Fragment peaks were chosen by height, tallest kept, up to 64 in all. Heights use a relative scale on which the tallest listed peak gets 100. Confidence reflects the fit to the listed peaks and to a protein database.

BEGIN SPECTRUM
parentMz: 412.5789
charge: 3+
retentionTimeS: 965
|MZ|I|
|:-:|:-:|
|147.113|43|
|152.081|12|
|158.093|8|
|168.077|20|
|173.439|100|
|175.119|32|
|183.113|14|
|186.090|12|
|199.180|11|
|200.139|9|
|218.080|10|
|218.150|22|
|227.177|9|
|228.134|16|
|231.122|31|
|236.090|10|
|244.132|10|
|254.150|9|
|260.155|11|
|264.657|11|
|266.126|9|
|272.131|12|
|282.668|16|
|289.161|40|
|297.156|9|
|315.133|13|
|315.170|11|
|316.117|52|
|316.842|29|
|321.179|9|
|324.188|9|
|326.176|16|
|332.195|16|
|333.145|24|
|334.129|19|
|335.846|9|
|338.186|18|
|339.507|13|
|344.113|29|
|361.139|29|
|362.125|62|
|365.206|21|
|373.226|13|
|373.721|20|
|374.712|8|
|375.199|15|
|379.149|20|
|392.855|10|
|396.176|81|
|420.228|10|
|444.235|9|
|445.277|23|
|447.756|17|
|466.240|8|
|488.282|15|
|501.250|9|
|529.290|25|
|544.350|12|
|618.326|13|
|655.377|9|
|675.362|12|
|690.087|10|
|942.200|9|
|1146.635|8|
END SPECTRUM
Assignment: QGIKHQVLNAK (confidence 99%)
Modifications: none | Precursor error: +0.2 ppm | Intensity explained: 19% | Bonds covered: 7 of 10 | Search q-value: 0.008 | Protein: Protein translocase subunit SecA 2 (secA2, Q183M9) | Protein's organism: Clostridioides difficile
Fragment matches: 147.113: y1, 218.150: y2, 332.195: y3, 445.277: y4, 544.350: y5, 186.090: b2, 282.668: b5(2+), 200.139: y2-H2O, 315.170: y3-NH3, 655.377: y6-NH3, 168.077: b2-H2O, 675.362: b6-NH3, 338.186: b6-NH3(2+), 158.093: a2

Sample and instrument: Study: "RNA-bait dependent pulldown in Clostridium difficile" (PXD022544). The specimen is from Clostridioides difficile 630. For digestion, trypsin was used. Instrument = Orbitrap Fusion; fragmentation = HCD.